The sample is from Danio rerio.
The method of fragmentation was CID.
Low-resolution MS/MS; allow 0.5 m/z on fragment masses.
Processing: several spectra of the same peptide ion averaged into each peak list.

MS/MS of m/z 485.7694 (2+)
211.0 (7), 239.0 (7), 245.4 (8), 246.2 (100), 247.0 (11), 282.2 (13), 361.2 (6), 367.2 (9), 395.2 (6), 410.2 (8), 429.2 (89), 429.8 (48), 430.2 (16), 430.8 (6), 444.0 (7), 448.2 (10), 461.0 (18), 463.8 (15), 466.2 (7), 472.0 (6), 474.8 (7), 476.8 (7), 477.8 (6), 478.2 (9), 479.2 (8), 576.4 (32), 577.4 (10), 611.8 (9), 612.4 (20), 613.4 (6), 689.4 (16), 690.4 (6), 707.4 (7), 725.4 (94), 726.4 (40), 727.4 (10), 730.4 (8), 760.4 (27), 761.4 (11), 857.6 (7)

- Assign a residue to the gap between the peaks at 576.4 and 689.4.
  Difference 113.0, in line with leucine or isoleucine (L/I) (residue mass 113.1).

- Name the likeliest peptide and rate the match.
  IPAIQSDAR
Probability: 99%

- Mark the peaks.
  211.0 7 n/a
239.0 7 n/a
245.4 8 n/a
246.2 100 y2
247.0 11 n/a
282.2 13 b3
361.2 6 y3
367.2 9 n/a
395.2 6 b4
410.2 8 n/a
429.2 89 y8^2
429.8 48 n/a
430.2 16 n/a
430.8 6 n/a
444.0 7 n/a
448.2 10 y4
461.0 18 n/a
463.8 15 n/a
466.2 7 n/a
472.0 6 n/a
474.8 7 n/a
476.8 7 p-H2O^2
477.8 6 n/a
478.2 9 n/a
479.2 8 n/a
576.4 32 y5
577.4 10 y5+i
611.8 9 n/a
612.4 20 n/a
613.4 6 n/a
689.4 16 y6
690.4 6 y6+i
707.4 7 b7-H2O
725.4 94 b7
726.4 40 b7+i
727.4 10 n/a
730.4 8 n/a
760.4 27 y7
761.4 11 y7+i
857.6 7 y8

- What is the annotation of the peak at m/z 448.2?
  That's y4 at m/z 448.2, in other words the last 4 residues (SDAR), charge 1+.

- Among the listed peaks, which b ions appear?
  b3, b4 and b7.

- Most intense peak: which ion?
  Peak at m/z 246.2, assigned y2: the last 2 residues (AR), charge 1+.

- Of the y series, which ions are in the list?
  y2, y3, y4, y5, y6, y7 and y8.